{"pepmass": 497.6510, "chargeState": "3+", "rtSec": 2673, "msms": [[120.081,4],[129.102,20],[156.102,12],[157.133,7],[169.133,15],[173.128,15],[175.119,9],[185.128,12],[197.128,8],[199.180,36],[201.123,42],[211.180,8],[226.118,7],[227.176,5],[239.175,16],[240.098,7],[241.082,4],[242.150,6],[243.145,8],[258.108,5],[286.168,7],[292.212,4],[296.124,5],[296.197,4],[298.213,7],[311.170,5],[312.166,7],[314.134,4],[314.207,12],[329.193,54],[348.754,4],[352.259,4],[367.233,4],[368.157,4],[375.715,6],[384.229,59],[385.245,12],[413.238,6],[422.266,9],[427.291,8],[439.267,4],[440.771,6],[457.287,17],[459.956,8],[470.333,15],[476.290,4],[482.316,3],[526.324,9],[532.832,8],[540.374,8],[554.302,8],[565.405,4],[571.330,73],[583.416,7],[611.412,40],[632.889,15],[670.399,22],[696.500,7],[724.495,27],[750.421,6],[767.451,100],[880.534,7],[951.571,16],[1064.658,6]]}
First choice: IIK(lac)LAIPVNKPGR (favoured, 75%)
Fragment ions: 767.451 y7+, 571.330 y5+, 384.229 y7++, 329.193 y3+, 611.412 b5+, 199.180 a2+, 724.495 b6+, 670.399 y6+, 457.287 y4+, 951.571 y9+, 632.889 y11++, 169.133 internal PV-CO, 385.245 internal K(lac)LA, 314.207 internal IK(lac), 185.128 internal LA, 175.119 y1+, 540.374 b4+, 197.128 internal PV, 427.291 b3+, 554.302 y5-NH3+, 459.956 y12+++, 532.832 y10++, 243.145 internal NK, 880.534 y8+, 583.416 a5+, 312.166 y3-NH3+, 696.500 a6+, 157.133 internal LA-CO, 286.168 y5++, 298.213 internal LAI, 1064.658 y10+, 375.715 y7-NH3++, 440.771 y8++, 750.421 y7-NH3+, 227.176 b2+, 311.170 internal PVN, 439.267 internal PVNK, 476.290 y9++

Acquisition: Digested with trypsin. Measured on Orbitrap Exploris 480 (HCD).